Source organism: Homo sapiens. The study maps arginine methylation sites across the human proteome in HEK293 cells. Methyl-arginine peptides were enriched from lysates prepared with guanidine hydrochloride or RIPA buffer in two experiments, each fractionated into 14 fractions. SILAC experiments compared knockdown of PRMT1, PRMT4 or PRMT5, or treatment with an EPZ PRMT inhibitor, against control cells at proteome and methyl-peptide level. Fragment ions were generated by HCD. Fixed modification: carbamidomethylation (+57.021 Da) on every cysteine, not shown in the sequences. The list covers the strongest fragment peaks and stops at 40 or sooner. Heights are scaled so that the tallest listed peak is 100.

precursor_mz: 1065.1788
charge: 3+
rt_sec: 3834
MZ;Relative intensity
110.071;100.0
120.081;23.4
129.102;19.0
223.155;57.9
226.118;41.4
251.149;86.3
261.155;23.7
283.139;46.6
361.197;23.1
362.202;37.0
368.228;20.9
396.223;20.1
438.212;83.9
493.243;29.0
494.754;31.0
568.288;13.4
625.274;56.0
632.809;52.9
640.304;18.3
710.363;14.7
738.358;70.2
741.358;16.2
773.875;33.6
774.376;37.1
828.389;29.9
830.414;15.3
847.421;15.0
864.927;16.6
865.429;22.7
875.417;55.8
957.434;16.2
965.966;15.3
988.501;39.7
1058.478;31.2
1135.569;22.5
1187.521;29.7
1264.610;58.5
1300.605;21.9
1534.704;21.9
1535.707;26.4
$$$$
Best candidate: HLQMDIHIFEPQGISFLETESTFMTNQ (highly likely, 90%)
Modifications: none
Monoisotopic mass: 3192.4896 Da
Precursor error: +7.8 ppm
Bond coverage: 9 of 26
Organism: Homo sapiens
Measured neutral mass: 3192.515 Da
Residues whose order the peaks leave open: H1-L2, Q3-D5, P11-G13, S15-Q27
Explained peaks: immonium H 110.071 | immonium F 120.081 | a2 223.155 | internal PQ 226.118 | b2 251.149 | internal PQG 283.139 | b3-H2O 361.197 | internal PQGI 396.223 | b7^2 438.212 | b8^2 494.754 | b9^2 568.288 | b5 625.274 | b10^2 632.809 | a6 710.363 | b6 738.358 | b13^2 773.875 | b13^2 isotope 774.376 | b14^2 830.414 | a7 847.421 | b15-H2O^2 864.927 | b15-H2O^2 isotope 865.429 | b7 875.417 | b8 988.501 | b9 1135.569 | b10 1264.610